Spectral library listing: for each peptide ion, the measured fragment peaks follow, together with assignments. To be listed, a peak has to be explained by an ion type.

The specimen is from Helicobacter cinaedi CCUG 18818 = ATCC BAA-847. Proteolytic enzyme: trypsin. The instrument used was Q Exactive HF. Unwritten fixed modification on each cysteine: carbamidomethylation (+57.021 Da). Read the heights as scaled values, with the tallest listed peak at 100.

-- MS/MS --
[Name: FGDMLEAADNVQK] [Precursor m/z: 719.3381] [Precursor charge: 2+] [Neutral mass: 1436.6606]
m/z	rel_int	label
120.081	50	Imm-F
129.102	12	y1-18
147.113	7	y1
205.097	11	b2
257.161	9	y2-18
258.144	16	y2-17
275.171	16	y2
304.096	12	internal GDM
320.124	100	b3
374.239	9	y3
488.286	18	y4
603.311	14	y5
674.347	21	y6
745.384	43	y7
856.417	11	y8-18
874.426	51	y8
987.512	28	y9
Conf.: 99%

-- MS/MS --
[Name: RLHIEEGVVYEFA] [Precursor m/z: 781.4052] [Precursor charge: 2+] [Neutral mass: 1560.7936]
m/z	rel_int	label
120.081	81	Imm-F
136.076	71	Imm-Y
235.143	13	internal VY-28
237.123	53	y2
263.138	13	internal VY
265.118	14	internal YE-28
293.113	41	internal YE
348.155	6	y3-18
392.182	5	internal VYE
407.250	8	b3
418.225	74	b7^2+
440.181	8	internal YEF
467.759	73	b8^2+
492.341	6	a4
517.293	37	b9^2+
520.337	7	b4
598.822	9	b10^2+
649.379	15	b5
663.342	5	b11^2+
778.419	14	b6
835.441	42	b7
906.515	37	a8
934.509	91	b8
1005.583	48	a9
1033.578	100	b9
1168.646	22	a10
1196.648	23	b10
1297.686	28	a11
1325.686	53	b11
Conf.: 99%

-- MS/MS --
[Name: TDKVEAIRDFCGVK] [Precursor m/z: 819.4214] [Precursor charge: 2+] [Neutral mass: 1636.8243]
m/z	rel_int	label
129.102	100	y1-18
130.087	20	y1-17
147.113	30	y1
244.130	9	internal DK
246.182	8	y2
303.203	16	y3
327.166	10	b3-18
345.176	16	b3
426.235	16	b4-18
444.246	35	b4
463.234	12	y4
573.290	14	b5
610.302	20	y5
647.334	7	y11^2+
696.835	11	b12^2+
702.876	6	y12-17^2+
711.383	58	y12^2+
725.328	7	y6
746.369	8	b13^2+
810.410	12	prec-18^2+
810.914	13	prec-17^2+
881.432	15	y7
994.511	14	y8
1028.541	23	b9
1065.551	28	y9
1175.618	7	b10
1176.583	16	y10-18
1194.595	61	y10
1276.650	7	y11-17
1293.665	33	y11
1392.658	13	b12
1463.734	14	a13
1491.724	12	b13
Conf.: 99%

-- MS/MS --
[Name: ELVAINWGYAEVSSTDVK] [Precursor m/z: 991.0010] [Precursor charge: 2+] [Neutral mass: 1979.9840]
m/z	rel_int	label
147.113	12	y1
157.133	13	internal AI-28
171.113	10	internal VA
185.128	12	internal AI
215.139	62	a2
225.123	15	b2-18
228.134	9	internal IN
243.134	100	b2
246.181	25	y2
273.134	9	internal NW-28
284.196	14	internal LVA
299.171	13	internal AIN
300.153	12	internal AEV
301.128	14	internal NW
324.192	70	b3-18
342.202	71	b3
361.208	10	y3
385.244	11	a4
391.146	9	internal SSTD
395.229	35	b4-18
413.239	66	b4
526.323	8	b5
549.288	24	y5
636.320	61	y6
735.389	32	y7
864.429	27	y8
935.467	45	y9
1098.531	25	y10
1155.553	90	y11
1341.631	38	y12
1438.645	10	y13-17
1455.675	54	y13
1568.762	13	y14
1639.791	10	y15
Conf.: 99%

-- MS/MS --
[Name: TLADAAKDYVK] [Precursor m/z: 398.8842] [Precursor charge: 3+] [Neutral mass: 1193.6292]
m/z	rel_int	label
129.102	79	y1-18
130.087	44	y1-17
136.076	16	Imm-Y
147.113	54	y1
187.144	100	a2
215.139	12	b2
258.111	15	internal ADA
455.237	12	y8^2+
490.756	13	y9^2+
506.262	11	y4-18
524.272	11	y4
652.368	13	y5
723.404	13	y6
794.439	11	y7
909.464	15	y8
Conf.: 99%

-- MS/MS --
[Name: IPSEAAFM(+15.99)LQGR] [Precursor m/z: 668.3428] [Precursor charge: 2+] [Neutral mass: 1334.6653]
m/z	rel_int	label
120.081	100	Imm-F
175.119	10	y1
296.124	10	internal PSE-18
314.135	10	internal PSE
385.171	11	internal PSEA
611.797	11	y11^2+
703.390	15	y6-64
767.387	15	y6
774.428	18	y7-64
838.424	15	y7
845.464	18	y8-64
909.462	14	y8
974.505	13	y9-64
1061.539	31	y10-64
1125.537	23	y10
Conf.: 99%